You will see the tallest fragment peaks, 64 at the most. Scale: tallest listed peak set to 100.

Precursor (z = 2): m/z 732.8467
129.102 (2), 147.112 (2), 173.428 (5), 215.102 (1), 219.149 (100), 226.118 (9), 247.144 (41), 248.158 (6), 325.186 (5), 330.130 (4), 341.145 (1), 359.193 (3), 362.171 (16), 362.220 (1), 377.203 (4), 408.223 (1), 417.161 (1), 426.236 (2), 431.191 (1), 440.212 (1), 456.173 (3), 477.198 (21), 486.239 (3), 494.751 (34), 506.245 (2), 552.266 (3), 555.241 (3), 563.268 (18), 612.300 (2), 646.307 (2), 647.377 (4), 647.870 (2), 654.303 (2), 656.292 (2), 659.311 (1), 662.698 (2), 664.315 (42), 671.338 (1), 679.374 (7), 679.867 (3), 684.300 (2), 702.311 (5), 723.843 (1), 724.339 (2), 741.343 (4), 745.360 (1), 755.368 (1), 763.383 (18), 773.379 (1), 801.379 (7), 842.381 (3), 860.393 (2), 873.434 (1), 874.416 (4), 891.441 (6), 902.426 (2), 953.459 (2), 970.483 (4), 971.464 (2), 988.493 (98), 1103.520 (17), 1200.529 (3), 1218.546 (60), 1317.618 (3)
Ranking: {"FVDDPQVTGEETK": 0.99}
PTMs: none; Bond coverage: 12 of 12; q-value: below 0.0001; Protein match: Phosphoglycerate kinase (pgk, C0CYP0); Neutral mass: 1463.679 Da; Residues whose order the peaks leave open: none
Assignments:
m/z 129.10: y1-H2O
m/z 147.11: y1
m/z 215.10: int(VD)
m/z 219.15: a2
m/z 226.12: int(PQ)
m/z 247.14: b2
m/z 248.16: y2
m/z 325.19: int(PQV)
m/z 330.13: int(VDD)
m/z 341.15: int(DPQ)
m/z 359.19: y3-H2O
m/z 362.17: b3
m/z 377.20: y3
m/z 417.16: int(TGEE)
m/z 426.24: int(PQVT)
m/z 440.21: int(DPQV)
m/z 456.17: int(DDPQ)
m/z 477.20: b4
m/z 486.24: y9-NH3²⁺
m/z 494.75: y9²⁺
m/z 506.25: y4
m/z 552.27: y10²⁺
m/z 563.27: y5
m/z 612.30: int(PQVTGE)
m/z 646.31: y6-H2O
m/z 659.31: y12²⁺
m/z 664.32: y6
m/z 684.30: b6-H2O
m/z 702.31: b6
m/z 723.84: parent-H2O²⁺
m/z 724.34: parent-NH3²⁺
m/z 763.38: y7
m/z 773.38: a7
m/z 801.38: b7
m/z 873.43: y8-H2O
m/z 874.42: y8-NH3
m/z 891.44: y8
m/z 902.43: b8
m/z 970.48: y9-H2O
m/z 971.46: y9-NH3
m/z 988.49: y9
m/z 1103.52: y10
m/z 1218.55: y11
m/z 1317.62: y12

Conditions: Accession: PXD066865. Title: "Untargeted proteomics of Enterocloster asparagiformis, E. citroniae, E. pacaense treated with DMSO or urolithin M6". Study of urolithin metabolism by gut Enterocloster species. Cultures of E. asparagiformis, E. citroniae and E. pacaense were treated with urolithin M6 or DMSO vehicle, and untargeted proteomics was used to find proteins induced by the urolithin, leading to a 10-hydroxy urolithin dehydroxylase operon (uxd). Enzyme: trypsin. MS/MS acquired on Orbitrap Fusion.